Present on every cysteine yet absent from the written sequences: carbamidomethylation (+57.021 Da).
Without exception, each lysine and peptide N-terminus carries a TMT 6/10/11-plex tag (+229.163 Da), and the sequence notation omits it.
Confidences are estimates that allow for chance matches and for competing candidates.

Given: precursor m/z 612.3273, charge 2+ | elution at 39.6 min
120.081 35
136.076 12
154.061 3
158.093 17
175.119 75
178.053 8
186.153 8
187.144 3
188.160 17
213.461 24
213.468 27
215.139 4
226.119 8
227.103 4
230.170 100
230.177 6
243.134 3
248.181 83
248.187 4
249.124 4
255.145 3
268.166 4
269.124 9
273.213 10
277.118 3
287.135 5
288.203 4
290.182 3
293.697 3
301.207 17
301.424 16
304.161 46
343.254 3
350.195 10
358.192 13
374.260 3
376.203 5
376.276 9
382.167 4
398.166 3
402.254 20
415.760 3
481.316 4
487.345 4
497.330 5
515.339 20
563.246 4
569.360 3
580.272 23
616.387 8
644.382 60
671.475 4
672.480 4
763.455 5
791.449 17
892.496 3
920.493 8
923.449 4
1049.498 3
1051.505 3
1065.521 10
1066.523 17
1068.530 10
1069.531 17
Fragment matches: 230.170: intact tag, 175.119: y1, 644.382: b4, 304.161: y2, 120.081: imm(F), 580.272: y4, 515.339: b3, 402.254: b2, 158.093: y1-NH3, 301.207: b1, 791.449: b5, 273.213: a1, 616.387: a4, 920.493: b6, 287.135: y2-NH3, 763.455: a5, 497.330: b3-H2O, 249.124: int. EF-CO, 487.345: a3, 923.449: y7, 563.246: y4-NH3, 215.139: int. TL, 243.134: int. LE, 187.144: int. TL-CO, 892.496: a6, 277.118: int. EF, 374.260: a2
First choice: ATLEFEER - 99%
Calculated mass: 1222.6397 Da | Mass error: +0.3 ppm | Explained intensity: 58% | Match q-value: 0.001 | Species: Mus musculus | Order not fixed by the main ion series: none

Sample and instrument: The material is from Mus musculus. Experimental condition: run type: fraction series; material: hippocampus; time: 12 months of age; extract: RIPA-insoluble fraction (8 M urea, 2% SDS); tmt mix: wild type and N40K transgenic; fraction: 28. Proteolytic enzyme: trypsin. Acquired on Q Exactive HF with HCD.